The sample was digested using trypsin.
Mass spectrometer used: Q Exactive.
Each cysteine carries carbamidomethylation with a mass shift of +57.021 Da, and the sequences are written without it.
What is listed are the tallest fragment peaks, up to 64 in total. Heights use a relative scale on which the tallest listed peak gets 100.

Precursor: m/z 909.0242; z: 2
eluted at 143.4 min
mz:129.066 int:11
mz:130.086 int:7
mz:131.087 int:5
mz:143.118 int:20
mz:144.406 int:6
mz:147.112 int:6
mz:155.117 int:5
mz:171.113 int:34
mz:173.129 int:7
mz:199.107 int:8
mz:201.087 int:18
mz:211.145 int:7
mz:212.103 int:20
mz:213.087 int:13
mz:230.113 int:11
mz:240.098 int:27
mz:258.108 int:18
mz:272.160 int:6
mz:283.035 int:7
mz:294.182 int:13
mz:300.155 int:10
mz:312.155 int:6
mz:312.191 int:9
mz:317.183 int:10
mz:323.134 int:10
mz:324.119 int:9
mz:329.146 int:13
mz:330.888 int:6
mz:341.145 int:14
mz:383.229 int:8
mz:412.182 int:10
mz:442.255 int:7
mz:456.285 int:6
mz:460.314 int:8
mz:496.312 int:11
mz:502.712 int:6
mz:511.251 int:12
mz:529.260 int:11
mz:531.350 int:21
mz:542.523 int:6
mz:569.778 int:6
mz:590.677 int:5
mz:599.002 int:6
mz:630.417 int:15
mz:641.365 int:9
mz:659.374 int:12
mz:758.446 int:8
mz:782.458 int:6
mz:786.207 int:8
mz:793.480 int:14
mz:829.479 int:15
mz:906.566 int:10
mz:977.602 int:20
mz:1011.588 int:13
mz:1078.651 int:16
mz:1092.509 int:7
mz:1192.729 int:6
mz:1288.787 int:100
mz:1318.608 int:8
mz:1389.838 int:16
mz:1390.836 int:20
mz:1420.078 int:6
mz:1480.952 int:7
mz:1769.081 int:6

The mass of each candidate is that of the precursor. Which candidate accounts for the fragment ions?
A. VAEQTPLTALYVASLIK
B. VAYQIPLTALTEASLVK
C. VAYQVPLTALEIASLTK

Answer: A

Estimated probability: 99%
Fragment annotation: 130.086 is y1-NH3, 143.118 is a2, 147.112 is y1, 171.113 is b2, 199.107 is int(TP), 201.087 is int(AE), 211.145 is int(PL), 212.103 is int(QT-H2O), 230.113 is int(QT), 240.098 is int(EQ-H2O), 258.108 is int(EQ), 272.160 is a3, 294.182 is int(TPL-H2O), 300.155 is b3, 312.191 is int(TPL), 329.146 is int(AEQ), 383.229 is int(PLTA), 460.314 is y4, 496.312 is int(PLTAL), 511.251 is b5-H2O, 529.260 is b5, 531.350 is y5, 630.417 is y6, 659.374 is int(PLTALY), 793.480 is y7, 906.566 is y8, 977.602 is y9, 1078.651 is y10, 1288.787 is y12, 1389.838 is y13, 1390.836 is y13 isotope